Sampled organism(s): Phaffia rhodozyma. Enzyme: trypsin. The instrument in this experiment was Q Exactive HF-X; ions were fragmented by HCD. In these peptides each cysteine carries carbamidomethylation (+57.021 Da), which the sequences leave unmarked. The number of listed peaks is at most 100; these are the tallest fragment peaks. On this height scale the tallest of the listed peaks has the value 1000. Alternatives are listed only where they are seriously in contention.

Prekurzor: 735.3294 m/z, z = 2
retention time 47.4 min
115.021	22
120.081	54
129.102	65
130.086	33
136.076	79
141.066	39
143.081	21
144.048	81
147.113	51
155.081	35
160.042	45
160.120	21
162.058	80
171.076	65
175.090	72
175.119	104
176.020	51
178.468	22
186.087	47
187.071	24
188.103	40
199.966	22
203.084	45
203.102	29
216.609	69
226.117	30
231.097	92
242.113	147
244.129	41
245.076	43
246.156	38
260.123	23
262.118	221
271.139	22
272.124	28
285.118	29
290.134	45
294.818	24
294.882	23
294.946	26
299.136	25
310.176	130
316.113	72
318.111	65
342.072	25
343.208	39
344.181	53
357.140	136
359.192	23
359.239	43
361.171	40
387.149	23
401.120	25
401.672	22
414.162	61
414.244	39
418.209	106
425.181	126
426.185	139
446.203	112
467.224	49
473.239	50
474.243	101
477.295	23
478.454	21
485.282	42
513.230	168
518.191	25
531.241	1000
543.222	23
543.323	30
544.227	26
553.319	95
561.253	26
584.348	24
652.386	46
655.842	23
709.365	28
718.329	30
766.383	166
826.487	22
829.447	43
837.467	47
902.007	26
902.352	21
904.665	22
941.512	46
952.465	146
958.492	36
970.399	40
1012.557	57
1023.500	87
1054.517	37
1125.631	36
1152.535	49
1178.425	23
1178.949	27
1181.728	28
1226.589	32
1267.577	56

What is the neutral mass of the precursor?
Take the m/z, subtract 1.00728, multiply what remains by 2, and you get 1468.644 Da.

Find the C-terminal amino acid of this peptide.
Arginine, R.

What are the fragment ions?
{"y1+ +R": 175.119, "y3+ +YE": 467.224, "y4+ +K(+114.04)": 709.365, "y5+ +G": 766.383, "y6+ +W": 952.465, "y7+ +A": 1023.500, "y8+ +E": 1152.535, "y9+ +D": 1267.577, "b2+ +MA": 203.084, "b3+ +D": 318.111, "b5+ +EA": 518.191, "a2+": 175.090, "immonium Y": 136.076}

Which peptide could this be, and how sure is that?
MADEAWGK(+114.04)YER, 99%

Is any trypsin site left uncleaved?
Missed sites: 0.

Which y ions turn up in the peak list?
y1, y3, y4, y5, y6, y7, y8 and y9.

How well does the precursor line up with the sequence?
The calculated m/z equals 735.3275; accordingly, the error equals +2.5 ppm.